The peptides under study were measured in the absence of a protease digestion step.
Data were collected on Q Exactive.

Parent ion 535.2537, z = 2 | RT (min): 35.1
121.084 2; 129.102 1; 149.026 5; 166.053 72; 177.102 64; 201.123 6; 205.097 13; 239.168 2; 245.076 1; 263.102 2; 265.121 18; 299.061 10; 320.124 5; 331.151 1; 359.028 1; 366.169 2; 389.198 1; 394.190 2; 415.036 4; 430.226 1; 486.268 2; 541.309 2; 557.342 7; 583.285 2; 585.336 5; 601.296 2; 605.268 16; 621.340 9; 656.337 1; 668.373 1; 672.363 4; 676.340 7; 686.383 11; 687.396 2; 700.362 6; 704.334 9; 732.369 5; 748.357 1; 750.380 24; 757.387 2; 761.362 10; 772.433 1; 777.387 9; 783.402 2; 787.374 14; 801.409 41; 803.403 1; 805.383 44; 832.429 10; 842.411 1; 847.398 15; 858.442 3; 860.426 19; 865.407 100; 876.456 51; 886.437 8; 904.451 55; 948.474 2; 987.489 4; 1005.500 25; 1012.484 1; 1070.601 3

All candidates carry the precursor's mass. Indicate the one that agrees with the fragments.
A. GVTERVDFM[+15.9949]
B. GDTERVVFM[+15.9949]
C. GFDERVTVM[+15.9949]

C. Matched b and y ions by option: 4 for A, 4 for B and 13 for C.

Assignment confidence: high, 99%
Fragment matches:
* 166.053 = y1
* 177.102 = a2
* 201.123 = y2-CH4SO
* 205.097 = b2
* 245.076 = internal DE
* 263.102 = internal FD
* 265.121 = y2
* 320.124 = b3
* 366.169 = y3
* 394.190 = b7-H2O++
* 486.268 = internal ERVT
* 557.342 = y5-CH4SO
* 605.268 = b5
* 621.340 = y5
* 676.340 = a6
* 686.383 = y6-CH4SO
* 704.334 = b6
* 732.369 = y6-H2O
* 750.380 = y6
* 777.387 = a7
* 787.374 = b7-H2O
* 801.409 = y7-CH4SO
* 805.383 = b7
* 847.398 = y7-H2O
* 865.407 = y7
* 876.456 = a8
* 886.437 = b8-H2O
* 904.451 = b8
* 948.474 = y8-CH4SO
* 1012.484 = y8